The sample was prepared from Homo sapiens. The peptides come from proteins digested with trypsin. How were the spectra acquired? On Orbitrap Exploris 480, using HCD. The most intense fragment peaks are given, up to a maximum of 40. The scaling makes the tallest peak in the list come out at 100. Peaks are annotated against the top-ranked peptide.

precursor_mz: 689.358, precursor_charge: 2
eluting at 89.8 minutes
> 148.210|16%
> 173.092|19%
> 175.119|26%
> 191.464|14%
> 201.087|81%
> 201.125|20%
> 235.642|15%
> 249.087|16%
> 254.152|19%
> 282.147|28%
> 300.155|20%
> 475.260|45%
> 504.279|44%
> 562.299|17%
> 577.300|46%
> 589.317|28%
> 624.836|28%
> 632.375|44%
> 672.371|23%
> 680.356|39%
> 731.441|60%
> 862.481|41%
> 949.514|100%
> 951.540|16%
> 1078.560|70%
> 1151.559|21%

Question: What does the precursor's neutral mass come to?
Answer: The expression (m/z − 1.00728) × 2 evaluates to 1376.701 Da.

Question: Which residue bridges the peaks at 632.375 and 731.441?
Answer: The difference is 99.066, which corresponds to valine (V), residue mass 99.068.

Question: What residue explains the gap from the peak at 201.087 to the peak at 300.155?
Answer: They sit 99.068 apart, and that matches valine (V) (residue mass 99.068).

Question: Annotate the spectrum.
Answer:
ion	m/z
y(8)	949.514
b(2)	201.087
y(9)	1078.560
y(6)	731.441
y(8)++	475.260
y(4)	504.279
y(5)	632.375
y(7)	862.481
precursor-H2O++	680.356
y(10)++	589.317
b(3)-H2O	282.147
y(11)++	624.836
y(1)	175.119
b(3)	300.155
internal SL	201.125
a(2)	173.092

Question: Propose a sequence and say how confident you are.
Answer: EAVESMVKSLER
Estimated probability: 99%

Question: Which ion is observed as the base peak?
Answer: You are looking at y(8) at m/z 949.514, which corresponds to the last 8 residues (SMVKSLER), charge 1+.